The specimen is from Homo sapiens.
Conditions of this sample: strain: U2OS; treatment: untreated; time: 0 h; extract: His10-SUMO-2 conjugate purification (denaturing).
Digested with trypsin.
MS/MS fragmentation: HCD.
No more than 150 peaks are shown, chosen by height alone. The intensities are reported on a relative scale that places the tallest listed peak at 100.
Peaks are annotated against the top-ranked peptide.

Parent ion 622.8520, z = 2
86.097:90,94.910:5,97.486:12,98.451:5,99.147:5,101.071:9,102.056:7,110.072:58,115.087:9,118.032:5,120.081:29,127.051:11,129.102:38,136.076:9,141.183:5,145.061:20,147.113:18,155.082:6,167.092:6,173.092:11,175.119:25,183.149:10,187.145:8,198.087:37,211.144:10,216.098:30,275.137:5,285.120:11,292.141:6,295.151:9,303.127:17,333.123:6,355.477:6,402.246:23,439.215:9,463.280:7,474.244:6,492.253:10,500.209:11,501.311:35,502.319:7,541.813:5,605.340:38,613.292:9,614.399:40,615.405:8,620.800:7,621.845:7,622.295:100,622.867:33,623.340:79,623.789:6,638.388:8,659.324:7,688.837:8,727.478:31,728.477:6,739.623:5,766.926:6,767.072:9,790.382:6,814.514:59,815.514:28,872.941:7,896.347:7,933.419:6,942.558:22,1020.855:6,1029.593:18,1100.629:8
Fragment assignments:
y1 +R: 175.119
y3 +NL: 402.246
y4 +V: 501.311
y5 +L: 614.399
y6 +L: 727.478
y7 +S: 814.514
y8 +Q: 942.558
y9 +S: 1029.593
y10 +A: 1100.629
b1 +(+43.01)-T: 145.061
b2 +A: 216.098
b3 +S: 303.127
y8-17^2: 463.280
y10-18^2: 541.813
b2-18: 198.087
b3-18: 285.120
b5-18: 500.209
b6-18: 613.292
a3: 275.137
L/I immonium: 86.097
Q immonium: 101.071
y4 isotope: 502.319
y5 isotope: 615.405
y6 isotope: 728.477
y7 isotope: 815.514
ID: (+43.01)-TASQSLLVNLR
Confidence in the match: secure
PTMs: carbamylation on the N-terminus; Precursor error: +0.8 ppm; Share of listed intensity explained: 46%; Bonds covered: 9 of 10; Observed mass: 1243.689 Da; Order not fixed by the main ion series: N9-L10